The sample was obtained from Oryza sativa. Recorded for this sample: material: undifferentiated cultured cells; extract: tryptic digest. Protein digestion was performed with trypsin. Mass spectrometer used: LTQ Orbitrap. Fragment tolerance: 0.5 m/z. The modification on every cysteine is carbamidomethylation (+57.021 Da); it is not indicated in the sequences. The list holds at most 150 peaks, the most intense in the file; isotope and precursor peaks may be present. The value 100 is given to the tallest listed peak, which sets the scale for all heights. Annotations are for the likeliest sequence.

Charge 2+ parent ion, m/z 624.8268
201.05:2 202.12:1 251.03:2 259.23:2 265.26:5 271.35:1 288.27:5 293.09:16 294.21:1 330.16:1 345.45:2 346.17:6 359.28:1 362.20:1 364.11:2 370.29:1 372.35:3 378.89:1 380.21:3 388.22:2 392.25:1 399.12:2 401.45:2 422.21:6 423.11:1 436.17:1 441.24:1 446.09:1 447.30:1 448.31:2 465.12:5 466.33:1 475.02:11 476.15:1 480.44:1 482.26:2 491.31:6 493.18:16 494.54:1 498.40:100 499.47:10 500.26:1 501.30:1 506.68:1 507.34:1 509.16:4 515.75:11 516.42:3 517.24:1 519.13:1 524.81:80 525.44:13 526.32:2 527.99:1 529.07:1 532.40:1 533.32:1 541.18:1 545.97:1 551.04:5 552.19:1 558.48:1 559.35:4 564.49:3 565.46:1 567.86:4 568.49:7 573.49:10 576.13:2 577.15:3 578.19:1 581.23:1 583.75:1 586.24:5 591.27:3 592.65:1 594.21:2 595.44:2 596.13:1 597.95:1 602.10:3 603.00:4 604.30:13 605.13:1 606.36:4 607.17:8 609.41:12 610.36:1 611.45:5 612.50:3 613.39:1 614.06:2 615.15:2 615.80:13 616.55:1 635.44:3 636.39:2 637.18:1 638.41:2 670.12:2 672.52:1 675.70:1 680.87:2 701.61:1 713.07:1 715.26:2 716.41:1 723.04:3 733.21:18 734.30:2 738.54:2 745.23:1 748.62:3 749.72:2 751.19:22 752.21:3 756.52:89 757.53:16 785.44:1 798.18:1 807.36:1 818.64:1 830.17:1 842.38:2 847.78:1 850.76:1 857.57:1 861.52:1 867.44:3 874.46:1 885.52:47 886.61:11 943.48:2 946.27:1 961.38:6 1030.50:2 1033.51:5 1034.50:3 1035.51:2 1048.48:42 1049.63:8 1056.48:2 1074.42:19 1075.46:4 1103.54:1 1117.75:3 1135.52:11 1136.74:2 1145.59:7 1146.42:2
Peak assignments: 288.27 -> y2; 498.40 -> y4; 756.52 -> y6; 885.52 -> y7; 1048.48 -> y8; 524.81 -> y8 2+; 1135.52 -> y9; 201.05 -> b2; 364.11 -> b3; 493.18 -> b4; 751.19 -> b6; 961.38 -> b8; 1074.42 -> b9; 609.41 -> y5-H2O; 867.44 -> y7-H2O; 515.75 -> y8-H2O 2+; 346.17 -> b3-H2O; 475.02 -> b4-H2O; 604.30 -> b5-H2O; 733.21 -> b6-H2O; 943.48 -> b8-H2O; 1056.48 -> b9-H2O; 465.12 -> a4; 615.80 -> precursor-H2O 2+; 476.15 -> b4-H2O 13C; 499.47 -> y4 13C; 605.13 -> b5-H2O 13C; 610.36 -> y5-H2O 13C; 734.30 -> b6-H2O 13C; 752.21 -> b6 13C; 757.53 -> y6 13C; 886.61 -> y7 13C; 1049.63 -> y8 13C; 1075.46 -> b9 13C
First choice: LSYEEEPILR, 99%
Chemical formula: C56H89N13O19
Calculated monoisotopic mass: 1247.6398 Da
Precursor error: -0.6 ppm
Share of listed intensity explained: 68%
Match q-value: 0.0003
Protein match: Acetyl-CoA carboxylase 2 (ACC2, B9FK36)
Species: Oryza sativa
Observed mass: 1247.639 Da